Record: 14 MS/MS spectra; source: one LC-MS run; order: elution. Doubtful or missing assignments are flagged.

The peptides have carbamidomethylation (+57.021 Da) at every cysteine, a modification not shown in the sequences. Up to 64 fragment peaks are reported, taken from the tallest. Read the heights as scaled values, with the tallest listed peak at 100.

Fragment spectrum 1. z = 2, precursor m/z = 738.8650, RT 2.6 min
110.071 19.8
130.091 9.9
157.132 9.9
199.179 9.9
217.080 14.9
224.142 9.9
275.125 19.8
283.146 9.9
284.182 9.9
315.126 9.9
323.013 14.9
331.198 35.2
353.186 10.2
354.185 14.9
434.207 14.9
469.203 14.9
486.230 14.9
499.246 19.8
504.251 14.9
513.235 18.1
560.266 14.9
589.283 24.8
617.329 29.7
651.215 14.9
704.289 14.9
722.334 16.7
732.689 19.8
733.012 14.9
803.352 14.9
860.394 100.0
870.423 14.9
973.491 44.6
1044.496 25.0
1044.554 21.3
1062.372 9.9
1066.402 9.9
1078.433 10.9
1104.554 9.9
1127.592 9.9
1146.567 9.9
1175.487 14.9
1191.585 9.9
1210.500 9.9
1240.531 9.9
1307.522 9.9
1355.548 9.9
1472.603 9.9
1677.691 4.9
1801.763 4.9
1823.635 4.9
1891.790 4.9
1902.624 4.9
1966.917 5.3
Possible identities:
  TAIM(ox)AIGVDEEPSK, probability 90%
Fragment assignments: 331.198 (y(3)) | 486.230 (b(5)-H2O) | 504.251 (b(5)) | 589.283 (y(5)) | 617.329 (b(6)) | 860.394 (y(8)) | 870.423 (b(9)-H2O) | 973.491 (y(9))

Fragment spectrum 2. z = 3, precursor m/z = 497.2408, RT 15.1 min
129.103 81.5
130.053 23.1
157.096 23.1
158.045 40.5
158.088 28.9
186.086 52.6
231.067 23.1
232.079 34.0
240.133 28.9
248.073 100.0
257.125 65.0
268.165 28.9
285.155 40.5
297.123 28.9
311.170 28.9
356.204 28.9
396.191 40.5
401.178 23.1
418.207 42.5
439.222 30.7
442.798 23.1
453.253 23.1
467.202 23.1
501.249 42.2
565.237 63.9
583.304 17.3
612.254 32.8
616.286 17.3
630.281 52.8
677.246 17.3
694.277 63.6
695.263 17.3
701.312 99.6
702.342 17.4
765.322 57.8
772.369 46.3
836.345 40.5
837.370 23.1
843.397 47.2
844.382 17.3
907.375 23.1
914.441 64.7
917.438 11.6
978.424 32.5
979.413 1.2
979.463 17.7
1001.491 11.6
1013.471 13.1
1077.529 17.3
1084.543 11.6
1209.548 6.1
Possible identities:
  GVANAVAAAAEM(ox)NER, probability 99%
Fragment assignments: 129.103 (a(2)) | 157.096 (b(2)) | 257.125 (internal-ANA) | 285.155 (internal-VAN) | 401.178 (y(3)-NH3) | 565.237 (y(4)) | 630.281 (y(5)-CH4SO) | 677.246 (y(5)-NH3) | 694.277 (y(5)) | 701.312 (y(6)-CH4SO) | 765.322 (y(6)) | 836.345 (y(7)) | 978.424 (y(9))

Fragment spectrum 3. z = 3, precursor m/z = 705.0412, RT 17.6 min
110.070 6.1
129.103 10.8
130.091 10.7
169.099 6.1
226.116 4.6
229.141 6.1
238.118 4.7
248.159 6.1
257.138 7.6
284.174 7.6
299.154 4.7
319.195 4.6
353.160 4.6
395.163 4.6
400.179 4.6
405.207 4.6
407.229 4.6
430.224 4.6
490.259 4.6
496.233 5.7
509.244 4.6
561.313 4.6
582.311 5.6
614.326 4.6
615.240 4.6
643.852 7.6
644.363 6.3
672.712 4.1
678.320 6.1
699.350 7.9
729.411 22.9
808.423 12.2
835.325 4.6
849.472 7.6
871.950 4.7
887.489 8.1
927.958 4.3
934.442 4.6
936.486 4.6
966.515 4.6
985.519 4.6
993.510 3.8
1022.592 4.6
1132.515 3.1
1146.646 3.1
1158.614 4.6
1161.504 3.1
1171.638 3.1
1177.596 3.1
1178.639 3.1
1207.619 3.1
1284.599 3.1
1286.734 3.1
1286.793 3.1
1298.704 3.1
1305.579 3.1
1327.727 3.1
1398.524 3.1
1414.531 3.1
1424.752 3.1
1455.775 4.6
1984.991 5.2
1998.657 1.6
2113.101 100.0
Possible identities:
  KLEAGRPPSLPAS(ph)PALEATK, probability 80%
  KLEAGRPPS(ph)LPASPALEATK, probability 20%
Fragment assignments (first sequence): 248.159 (y(2)) | 319.195 (y(3)) | 430.224 (y(4)-H2O) | 561.313 (y(5)) | 643.852 (b(13)-H3PO4^2) | 699.350 (p-NH3^3) | 729.411 (y(7)) | 849.472 (b(8)) | 871.950 (y(17)^2) | 887.489 (y(18)-H3PO4^2) | 927.958 (y(18)-NH3^2) | 966.515 (y(10)-H3PO4) | 1146.646 (b(11)) | 1177.596 (y(11)) | 1286.734 (b(13)-H3PO4) | 1984.991 (y(19)) | 2113.101 (p)

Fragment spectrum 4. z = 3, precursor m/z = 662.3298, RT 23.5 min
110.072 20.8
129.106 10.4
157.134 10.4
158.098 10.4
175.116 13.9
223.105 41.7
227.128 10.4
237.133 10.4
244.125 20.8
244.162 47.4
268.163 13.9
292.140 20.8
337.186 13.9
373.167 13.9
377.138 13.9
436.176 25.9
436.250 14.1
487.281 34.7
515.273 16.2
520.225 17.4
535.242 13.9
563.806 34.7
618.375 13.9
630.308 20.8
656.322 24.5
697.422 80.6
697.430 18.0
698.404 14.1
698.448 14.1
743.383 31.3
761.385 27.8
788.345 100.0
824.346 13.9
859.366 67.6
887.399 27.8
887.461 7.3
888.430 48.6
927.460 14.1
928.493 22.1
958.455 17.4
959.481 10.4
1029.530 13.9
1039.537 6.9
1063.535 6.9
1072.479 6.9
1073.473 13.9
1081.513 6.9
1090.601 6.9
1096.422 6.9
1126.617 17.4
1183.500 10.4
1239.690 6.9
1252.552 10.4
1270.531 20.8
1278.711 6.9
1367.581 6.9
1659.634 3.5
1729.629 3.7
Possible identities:
  LSSS(ph)PHGIPTGSSPIGSVPK, probability 60%
  LS(ph)SSPHGIPTGSSPIGSVPK, probability 15%
  LSS(ph)SPHGIPTGSSPIGSVPK, probability 15%
Fragment assignments (first sequence): 110.072 (Imm-H) | 244.162 (y(2)) | 268.163 (internal-GIP) | 292.140 (internal-PHG) | 436.250 (y(9)^2) | 487.281 (y(5)) | 515.273 (y(11)^2) | 520.225 (b(10)-H2O^2) | 563.806 (y(12)^2) | 656.322 (p-H2O^3) | 697.422 (y(7)) | 761.385 (b(8)-H3PO4) | 859.366 (b(8)) | 887.461 (y(19)-H3PO4^2) | 927.460 (y(19)-H2O^2) | 928.493 (y(10)) | 959.481 (b(10)-H3PO4) | 1126.617 (y(12)) | 1183.500 (b(12)-H2O) | 1239.690 (y(13)) | 1270.531 (b(13)-H2O) | 1278.711 (y(14)-H2O) | 1367.581 (b(14)-H2O)

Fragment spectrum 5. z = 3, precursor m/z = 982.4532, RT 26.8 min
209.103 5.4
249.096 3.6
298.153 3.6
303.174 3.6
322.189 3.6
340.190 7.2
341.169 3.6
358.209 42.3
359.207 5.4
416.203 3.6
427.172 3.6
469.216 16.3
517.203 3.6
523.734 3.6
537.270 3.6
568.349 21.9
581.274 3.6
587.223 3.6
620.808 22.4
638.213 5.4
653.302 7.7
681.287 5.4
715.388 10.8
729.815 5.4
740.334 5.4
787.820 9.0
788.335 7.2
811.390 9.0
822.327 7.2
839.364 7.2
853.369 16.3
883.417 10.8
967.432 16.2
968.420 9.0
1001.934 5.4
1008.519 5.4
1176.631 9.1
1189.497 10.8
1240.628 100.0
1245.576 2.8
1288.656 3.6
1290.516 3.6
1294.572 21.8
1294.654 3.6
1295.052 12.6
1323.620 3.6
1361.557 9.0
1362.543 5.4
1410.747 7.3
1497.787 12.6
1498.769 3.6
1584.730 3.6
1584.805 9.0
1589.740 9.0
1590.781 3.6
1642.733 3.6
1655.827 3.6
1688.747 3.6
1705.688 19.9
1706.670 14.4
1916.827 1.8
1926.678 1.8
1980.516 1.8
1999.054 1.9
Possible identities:
  HALM(ox)PSSASS(ph)PQASSGLPAEEVM(ox)PIPNK, probability 70%
  HALM(ox)PSSAS(ph)SPQASSGLPAEEVM(ox)PIPNK, probability 25%
Fragment assignments (first sequence): 209.103 (b(2)) | 322.189 (b(3)) | 358.209 (y(3)) | 469.216 (b(4)) | 568.349 (y(5)) | 620.808 (y(11)^2) | 653.302 (b(6)) | 681.287 (b(13)^2) | 715.388 (y(6)) | 740.334 (b(7)) | 787.820 (b(16)-H2O^2) | 811.390 (b(8)) | 853.369 (b(17)^2) | 967.432 (b(10)-H3PO4) | 1001.934 (b(20)^2) | 1176.631 (y(11)-CH4SO) | 1189.497 (b(23)^2) | 1240.628 (y(11)) | 1245.576 (b(25)-H3PO4^2) | 1290.516 (b(12)) | 1294.572 (b(25)^2) | 1361.557 (b(13)) | 1410.747 (y(13)) | 1497.787 (y(14)) | 1584.805 (y(15)) | 1655.827 (y(16))

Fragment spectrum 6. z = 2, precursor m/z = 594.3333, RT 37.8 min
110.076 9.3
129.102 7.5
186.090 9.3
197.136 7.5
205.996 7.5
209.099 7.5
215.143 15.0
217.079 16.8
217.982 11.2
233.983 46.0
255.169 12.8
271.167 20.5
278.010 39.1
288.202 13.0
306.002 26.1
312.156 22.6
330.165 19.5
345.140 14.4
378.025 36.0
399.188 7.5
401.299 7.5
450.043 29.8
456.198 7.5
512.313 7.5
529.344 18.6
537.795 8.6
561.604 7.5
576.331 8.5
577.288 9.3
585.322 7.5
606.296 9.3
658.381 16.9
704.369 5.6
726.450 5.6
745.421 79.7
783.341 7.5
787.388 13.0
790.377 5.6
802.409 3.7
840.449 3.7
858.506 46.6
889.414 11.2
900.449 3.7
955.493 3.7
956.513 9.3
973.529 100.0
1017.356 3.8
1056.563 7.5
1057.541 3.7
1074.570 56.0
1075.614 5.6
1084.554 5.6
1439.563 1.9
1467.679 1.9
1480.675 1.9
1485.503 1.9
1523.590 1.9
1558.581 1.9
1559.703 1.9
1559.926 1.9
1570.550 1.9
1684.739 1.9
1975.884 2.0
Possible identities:
  ITDISEQILR, probability 99%
Fragment assignments: 215.143 (b(2)) | 288.202 (y(2)) | 312.156 (b(3)-H2O) | 330.165 (b(3)) | 345.140 (internal-SEQ) | 512.313 (y(4)-NH3) | 529.344 (y(4)) | 537.795 (y(9)^2) | 585.322 (p-H2O^2) | 658.381 (y(5)) | 745.421 (y(6)) | 787.388 (b(7)) | 858.506 (y(7)) | 956.513 (y(8)-NH3) | 973.529 (y(8)) | 1056.563 (y(9)-H2O) | 1057.541 (y(9)-NH3) | 1074.570 (y(9))

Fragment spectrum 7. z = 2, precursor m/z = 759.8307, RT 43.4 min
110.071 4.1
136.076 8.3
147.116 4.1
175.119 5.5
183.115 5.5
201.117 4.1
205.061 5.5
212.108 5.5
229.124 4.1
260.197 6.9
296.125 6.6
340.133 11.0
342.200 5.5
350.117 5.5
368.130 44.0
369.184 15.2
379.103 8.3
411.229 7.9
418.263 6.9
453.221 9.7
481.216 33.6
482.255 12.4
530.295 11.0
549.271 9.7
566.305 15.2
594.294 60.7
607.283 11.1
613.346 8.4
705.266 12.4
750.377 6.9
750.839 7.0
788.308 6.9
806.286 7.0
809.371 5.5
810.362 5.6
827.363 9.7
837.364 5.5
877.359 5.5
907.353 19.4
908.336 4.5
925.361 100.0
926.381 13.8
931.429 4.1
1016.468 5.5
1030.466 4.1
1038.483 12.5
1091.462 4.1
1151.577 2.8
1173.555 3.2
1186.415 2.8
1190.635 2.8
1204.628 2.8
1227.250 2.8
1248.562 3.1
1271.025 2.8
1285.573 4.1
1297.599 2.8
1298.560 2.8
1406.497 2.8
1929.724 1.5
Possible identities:
  M(ox)GYLIPNS(ph)PTQTT, probability 60%
  M(ox)GYLIPNSPTQT(ph)T, probability 15%
  M(ox)GYLIPNSPT(ph)QTT, probability 10%
  anything else, probability 15%
Fragment assignments (first sequence): 136.076 (Imm-Y) | 205.061 (b(2)) | 340.133 (a(3)) | 350.117 (b(3)-H2O) | 368.130 (b(3)) | 379.103 (internal-PNS(ph)) | 481.216 (b(4)) | 530.295 (b(5)-CH4SO) | 566.305 (a(5)) | 594.294 (b(5)) | 705.266 (internal-PNS(ph)PTQ) | 750.839 (p-H2O^2) | 907.353 (y(8)-H2O) | 908.336 (y(8)-NH3) | 925.361 (y(8)) | 1298.560 (b(11))

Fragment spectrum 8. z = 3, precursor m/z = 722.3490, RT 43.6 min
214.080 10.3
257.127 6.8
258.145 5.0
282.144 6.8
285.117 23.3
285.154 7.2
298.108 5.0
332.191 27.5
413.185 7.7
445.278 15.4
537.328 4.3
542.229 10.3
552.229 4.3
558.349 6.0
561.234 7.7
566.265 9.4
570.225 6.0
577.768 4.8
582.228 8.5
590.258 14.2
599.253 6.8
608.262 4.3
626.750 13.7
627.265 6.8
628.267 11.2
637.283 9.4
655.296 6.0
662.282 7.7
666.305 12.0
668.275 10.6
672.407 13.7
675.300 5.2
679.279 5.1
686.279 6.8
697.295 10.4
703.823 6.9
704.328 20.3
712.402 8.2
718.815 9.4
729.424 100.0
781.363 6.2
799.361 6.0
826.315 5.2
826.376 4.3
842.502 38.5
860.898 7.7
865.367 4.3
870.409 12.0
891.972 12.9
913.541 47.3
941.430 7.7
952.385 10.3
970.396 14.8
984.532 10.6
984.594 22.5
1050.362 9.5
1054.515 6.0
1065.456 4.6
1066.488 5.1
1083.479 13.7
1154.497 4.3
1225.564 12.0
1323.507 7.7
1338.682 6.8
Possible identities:
  S(ph)GSAPPSMEGSLAALGNLIGQK, probability 50%
  SGS(ph)APPSMEGSLAALGNLIGQK, probability 45%
Fragment assignments (first sequence): 214.080 (b(3)-H3PO4) | 258.145 (y(2)-NH3) | 282.144 (internal-PPS) | 285.117 (b(4)-H3PO4) | 285.154 (internal-LGN) | 332.191 (y(3)) | 413.185 (internal-PPSM) | 445.278 (y(4)) | 542.229 (internal-PPSME) | 566.265 (b(7)-H3PO4) | 672.407 (y(6)) | 697.295 (b(8)-H3PO4) | 712.402 (y(7)-NH3) | 729.424 (y(7)) | 842.502 (y(8)) | 891.972 (y(18)^2) | 913.541 (y(9)) | 970.396 (b(11)-H3PO4) | 984.594 (y(10)) | 1050.362 (b(11)-H2O) | 1083.479 (b(12)-H3PO4) | 1154.497 (b(13)-H3PO4) | 1225.564 (b(14)-H3PO4) | 1323.507 (b(14))

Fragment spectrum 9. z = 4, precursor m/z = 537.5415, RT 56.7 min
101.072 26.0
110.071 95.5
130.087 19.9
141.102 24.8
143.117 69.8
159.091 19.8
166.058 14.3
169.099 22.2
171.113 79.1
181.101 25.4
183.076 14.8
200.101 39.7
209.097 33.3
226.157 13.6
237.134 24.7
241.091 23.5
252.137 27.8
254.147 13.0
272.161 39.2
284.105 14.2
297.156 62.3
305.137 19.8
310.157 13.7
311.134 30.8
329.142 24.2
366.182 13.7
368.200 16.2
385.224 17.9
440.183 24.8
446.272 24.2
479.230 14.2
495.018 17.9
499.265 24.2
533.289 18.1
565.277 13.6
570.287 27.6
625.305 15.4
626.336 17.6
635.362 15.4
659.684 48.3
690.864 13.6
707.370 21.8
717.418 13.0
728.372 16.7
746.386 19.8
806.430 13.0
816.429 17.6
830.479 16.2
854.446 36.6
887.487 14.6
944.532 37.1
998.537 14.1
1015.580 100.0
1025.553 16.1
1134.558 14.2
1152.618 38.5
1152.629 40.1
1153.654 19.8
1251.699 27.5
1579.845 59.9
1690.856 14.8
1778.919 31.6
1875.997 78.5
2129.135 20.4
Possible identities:
  VATPAQAQEVHANLRDWLK, probability 99%
Fragment assignments: 101.072 (Imm-Q) | 110.071 (Imm-H) | 130.087 (y(1)-NH3) | 141.102 (internal-PA-CO) | 143.117 (a(2)) | 159.091 (Imm-W) | 169.099 (internal-PA) | 171.113 (b(2)) | 237.134 (internal-VH) | 254.147 (b(3)-H2O) | 272.161 (b(3)) | 297.156 (internal-PAQ) | 446.272 (y(3)) | 499.265 (internal-NLRD) | 533.289 (p-NH3^4) | 659.684 (y(17)^3) | 690.864 (y(11)^2) | 707.370 (b(14)-NH3^2) | 717.418 (y(5)) | 746.386 (y(12)-NH3^2) | 830.479 (y(6)) | 854.446 (y(14)^2) | 944.532 (y(7)) | 998.537 (y(8)-NH3) | 1015.580 (y(8)) | 1152.629 (y(9)) | 1251.699 (y(10)) | 1579.845 (y(13)) | 1690.856 (y(14)-NH3) | 1778.919 (y(15)) | 1875.997 (y(16))

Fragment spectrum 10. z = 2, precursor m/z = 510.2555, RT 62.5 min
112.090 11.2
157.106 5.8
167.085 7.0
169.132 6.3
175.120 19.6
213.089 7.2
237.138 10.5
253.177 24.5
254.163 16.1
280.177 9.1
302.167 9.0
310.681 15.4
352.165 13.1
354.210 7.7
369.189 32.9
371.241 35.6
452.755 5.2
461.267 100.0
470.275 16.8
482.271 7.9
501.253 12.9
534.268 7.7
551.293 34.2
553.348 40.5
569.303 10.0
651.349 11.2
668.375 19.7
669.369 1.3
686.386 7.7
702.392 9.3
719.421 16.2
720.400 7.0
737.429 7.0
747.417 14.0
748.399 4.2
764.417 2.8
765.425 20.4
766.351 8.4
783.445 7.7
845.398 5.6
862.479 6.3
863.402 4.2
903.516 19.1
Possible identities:
  RPDLS(ph)PVR, probability 99%
Fragment assignments: 175.120 (y(1)) | 213.089 (internal-PD) | 237.138 (b(2)-NH3) | 254.163 (b(2)) | 352.165 (b(3)-NH3) | 354.210 (y(3)-NH3) | 369.189 (b(3)) | 371.241 (y(3)) | 461.267 (p-H3PO4^2) | 482.271 (b(4)) | 501.253 (p-H2O^2) | 551.293 (b(5)-H3PO4) | 553.348 (y(5)-H3PO4) | 668.375 (y(6)-H3PO4) | 747.417 (b(7)-H3PO4) | 765.425 (y(7)-H3PO4) | 766.351 (y(6)) | 845.398 (b(7)) | 863.402 (y(7))

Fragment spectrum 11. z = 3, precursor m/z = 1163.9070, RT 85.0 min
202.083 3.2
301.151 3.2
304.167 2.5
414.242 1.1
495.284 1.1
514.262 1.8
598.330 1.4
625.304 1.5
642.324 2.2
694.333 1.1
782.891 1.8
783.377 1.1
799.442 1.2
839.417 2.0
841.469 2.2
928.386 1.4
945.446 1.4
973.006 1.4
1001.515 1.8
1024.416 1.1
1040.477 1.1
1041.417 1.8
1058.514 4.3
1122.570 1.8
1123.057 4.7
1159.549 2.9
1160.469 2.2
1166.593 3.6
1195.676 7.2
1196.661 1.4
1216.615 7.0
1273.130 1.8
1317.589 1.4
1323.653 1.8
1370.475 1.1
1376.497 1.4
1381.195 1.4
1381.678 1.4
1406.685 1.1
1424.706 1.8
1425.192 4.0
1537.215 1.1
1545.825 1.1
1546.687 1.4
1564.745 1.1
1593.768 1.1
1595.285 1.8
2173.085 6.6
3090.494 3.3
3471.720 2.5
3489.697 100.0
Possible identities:
  SNVVNQSDTLTSAGGGGGPLLTST(ph)PKEPVLLDER, probability 50%
  SNVVNQSDTLTSAGGGGGPLLTS(ph)TPKEPVLLDER, probability 25%
  SNVVNQSDTLTSAGGGGGPLLT(ph)STPKEPVLLDER, probability 25%
Fragment assignments (first sequence): 202.083 (b(2)) | 301.151 (b(3)) | 304.167 (y(2)) | 514.262 (b(5)) | 598.330 (y(10)^2) | 625.304 (b(6)-NH3) | 642.324 (b(6)) | 782.891 (y(13)^2) | 839.417 (y(14)^2) | 841.469 (y(7)) | 928.386 (b(9)-NH3) | 973.006 (y(17)^2) | 1001.515 (y(18)^2) | 1058.514 (b(10)) | 1122.570 (y(22)^2) | 1159.549 (b(11)) | 1195.676 (y(10)) | 1216.615 (y(24)^2) | 1273.130 (y(25)^2) | 1323.653 (y(26)^2) | 1381.195 (y(27)^2) | 1424.706 (y(28)^2) | 1537.215 (y(30)-NH3^2) | 1564.745 (y(13)) | 1593.768 (b(32)^2) | 1595.285 (y(31)^2) | 2173.085 (y(21)) | 3090.494 (y(30)) | 3489.697 (p)

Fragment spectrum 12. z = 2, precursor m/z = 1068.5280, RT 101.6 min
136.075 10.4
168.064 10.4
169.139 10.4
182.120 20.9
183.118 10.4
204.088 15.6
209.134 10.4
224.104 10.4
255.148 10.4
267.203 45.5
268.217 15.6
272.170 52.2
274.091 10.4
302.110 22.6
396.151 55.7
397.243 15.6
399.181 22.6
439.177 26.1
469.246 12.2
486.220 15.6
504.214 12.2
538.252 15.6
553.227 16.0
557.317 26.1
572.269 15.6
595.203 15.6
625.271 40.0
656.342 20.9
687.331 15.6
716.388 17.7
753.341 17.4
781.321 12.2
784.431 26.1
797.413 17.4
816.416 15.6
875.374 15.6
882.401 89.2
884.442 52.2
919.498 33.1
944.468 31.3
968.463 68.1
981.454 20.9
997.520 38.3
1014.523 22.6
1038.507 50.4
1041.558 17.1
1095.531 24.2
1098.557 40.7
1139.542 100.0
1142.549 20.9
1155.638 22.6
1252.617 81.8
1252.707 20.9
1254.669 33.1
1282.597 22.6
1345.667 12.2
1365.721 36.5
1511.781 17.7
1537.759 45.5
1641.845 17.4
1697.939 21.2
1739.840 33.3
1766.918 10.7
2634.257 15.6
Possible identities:
  LSPVSDGDIITGVSGLSVS(ph)PR, probability 98%
Fragment assignments: 255.148 (y(2)-NH3) | 272.170 (y(2)) | 397.243 (b(4)) | 439.177 (y(3)) | 625.271 (y(5)) | 753.341 (b(8)-H2O) | 784.431 (y(8)-H3PO4) | 882.401 (y(8)) | 884.442 (b(9)) | 919.498 (y(19)-H3PO4^2) | 968.463 (y(19)^2) | 997.520 (b(10)) | 1038.507 (y(10)) | 1041.558 (y(11)-H3PO4) | 1098.557 (b(11)) | 1139.542 (y(11)) | 1252.617 (y(12)) | 1254.669 (b(13)) | 1365.721 (y(13)) | 1511.781 (b(16)) | 1537.759 (y(15)) | 1641.845 (y(17)-H3PO4) | 1739.840 (y(17)) | 1766.918 (b(19)-H3PO4)

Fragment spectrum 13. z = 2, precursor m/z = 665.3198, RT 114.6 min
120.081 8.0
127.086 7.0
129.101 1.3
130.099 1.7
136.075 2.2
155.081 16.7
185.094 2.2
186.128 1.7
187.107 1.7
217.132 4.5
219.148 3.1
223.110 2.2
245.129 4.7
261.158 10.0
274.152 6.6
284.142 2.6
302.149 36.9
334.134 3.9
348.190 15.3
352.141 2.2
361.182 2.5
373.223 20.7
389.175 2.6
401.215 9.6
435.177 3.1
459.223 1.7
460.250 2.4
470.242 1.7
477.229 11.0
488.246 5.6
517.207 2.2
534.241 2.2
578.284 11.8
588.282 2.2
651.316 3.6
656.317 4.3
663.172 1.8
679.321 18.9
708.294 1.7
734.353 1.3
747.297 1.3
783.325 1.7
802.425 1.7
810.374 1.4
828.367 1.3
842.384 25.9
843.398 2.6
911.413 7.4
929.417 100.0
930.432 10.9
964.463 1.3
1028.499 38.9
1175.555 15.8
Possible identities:
  GPFVSYTTESGGK, probability 99%
Fragment assignments: 120.081 (Imm-F) | 127.086 (a(2)) | 129.101 (y(1)-H2O) | 136.075 (Imm-Y) | 155.081 (b(2)) | 187.107 (y(2)-NH3) | 217.132 (internal-PF-CO) | 245.129 (internal-PF) | 261.158 (y(3)) | 274.152 (a(3)) | 284.142 (b(3)-H2O) | 302.149 (b(3)) | 348.190 (y(4)) | 373.223 (a(4)) | 401.215 (b(4)) | 459.223 (y(5)-H2O) | 470.242 (b(5)-H2O) | 477.229 (y(5)) | 488.246 (b(5)) | 578.284 (y(6)) | 588.282 (y(11)^2) | 651.316 (b(6)) | 656.317 (p-H2O^2) | 679.321 (y(7)) | 734.353 (b(7)-H2O) | 842.384 (y(8)) | 911.413 (y(9)-H2O) | 929.417 (y(9)) | 1028.499 (y(10)) | 1175.555 (y(11))

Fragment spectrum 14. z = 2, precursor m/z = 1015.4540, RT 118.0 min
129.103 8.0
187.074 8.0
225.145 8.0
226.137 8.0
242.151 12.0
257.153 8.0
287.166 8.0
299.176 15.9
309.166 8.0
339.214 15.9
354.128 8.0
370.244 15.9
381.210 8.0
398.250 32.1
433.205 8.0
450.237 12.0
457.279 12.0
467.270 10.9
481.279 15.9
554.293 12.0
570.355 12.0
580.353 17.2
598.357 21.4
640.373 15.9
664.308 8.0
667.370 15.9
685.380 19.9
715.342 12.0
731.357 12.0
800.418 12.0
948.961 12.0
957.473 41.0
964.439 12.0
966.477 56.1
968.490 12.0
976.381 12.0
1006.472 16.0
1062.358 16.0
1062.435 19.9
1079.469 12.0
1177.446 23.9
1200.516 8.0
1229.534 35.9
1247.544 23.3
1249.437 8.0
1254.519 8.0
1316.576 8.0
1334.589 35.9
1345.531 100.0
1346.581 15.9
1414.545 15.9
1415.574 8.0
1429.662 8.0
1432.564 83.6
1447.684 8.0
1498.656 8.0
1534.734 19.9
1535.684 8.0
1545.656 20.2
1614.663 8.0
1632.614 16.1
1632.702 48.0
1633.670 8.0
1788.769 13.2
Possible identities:
  LQGVSISPADGSSSSGGASAS(ph)K, probability 45%
  LQGVSISPADGSSSSGGAS(ph)ASK, probability 25%
  LQGVSISPADGSSSS(ph)GGASASK, probability 5%
  LQGVSISPADGSSS(ph)SGGASASK, probability 5%
  anything else, probability 20%
Fragment assignments (first sequence): 129.103 (y(1)-H2O) | 187.074 (internal-AD) | 242.151 (b(2)) | 287.166 (y(3)-H3PO4) | 299.176 (b(3)) | 381.210 (b(4)-NH3) | 467.270 (b(5)-H2O) | 580.353 (b(6)-H2O) | 598.357 (b(6)) | 667.370 (b(7)-H2O) | 685.380 (b(7)) | 964.439 (y(12)-H3PO4) | 966.477 (p-H3PO4^2) | 968.490 (b(10)) | 1006.472 (p-H2O^2) | 1079.469 (y(13)-H3PO4) | 1177.446 (y(13)) | 1247.544 (y(15)-H3PO4) | 1334.589 (y(16)-H3PO4) | 1345.531 (y(15)) | 1414.545 (y(16)-H2O) | 1432.564 (y(16)) | 1447.684 (y(17)-H3PO4) | 1545.656 (y(17)) | 1614.663 (y(18)-H2O) | 1632.702 (y(18)) | 1788.769 (y(20))

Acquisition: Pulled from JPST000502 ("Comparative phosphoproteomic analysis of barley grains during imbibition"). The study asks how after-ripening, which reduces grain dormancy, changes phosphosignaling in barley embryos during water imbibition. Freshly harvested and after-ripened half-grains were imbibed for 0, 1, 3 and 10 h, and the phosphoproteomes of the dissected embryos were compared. Sample conditions: organism: Hordeum vulgare; strain: Golden Promise; material: embryo; extract: phosphopeptide enrichment (HAMMOC, titania). Proteolytic enzyme: trypsin. The instrument used was TripleTOF 5600.